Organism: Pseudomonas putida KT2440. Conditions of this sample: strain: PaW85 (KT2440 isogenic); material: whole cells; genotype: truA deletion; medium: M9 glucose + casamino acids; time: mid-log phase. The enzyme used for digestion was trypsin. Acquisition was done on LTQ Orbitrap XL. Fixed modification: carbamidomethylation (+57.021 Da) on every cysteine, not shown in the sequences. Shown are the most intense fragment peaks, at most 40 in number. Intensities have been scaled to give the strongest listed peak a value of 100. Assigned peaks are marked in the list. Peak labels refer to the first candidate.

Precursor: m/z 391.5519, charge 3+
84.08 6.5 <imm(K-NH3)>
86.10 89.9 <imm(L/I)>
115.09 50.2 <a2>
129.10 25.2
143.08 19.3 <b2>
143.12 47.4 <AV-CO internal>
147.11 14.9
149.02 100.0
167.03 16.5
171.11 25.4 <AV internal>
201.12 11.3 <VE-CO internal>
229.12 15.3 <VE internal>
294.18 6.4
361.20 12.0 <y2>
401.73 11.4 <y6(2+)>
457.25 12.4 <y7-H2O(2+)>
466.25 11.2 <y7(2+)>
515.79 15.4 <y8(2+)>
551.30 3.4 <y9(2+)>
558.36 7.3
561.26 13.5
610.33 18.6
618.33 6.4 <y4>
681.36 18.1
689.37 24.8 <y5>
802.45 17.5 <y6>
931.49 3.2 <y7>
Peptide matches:
  AAVELAKEWR (0.99)
Modified residues: none
Molecular formula: C53H85N15O15
Monoisotopic mass: 1171.6350 Da
Precursor error: -0.9 ppm
Share of listed intensity explained: 63%
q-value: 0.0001
Protein match: ATP-dependent protease subunit HslV (hslV, Q88D28)
Residues: 75-84
Precursor neutral mass: 1171.634 Da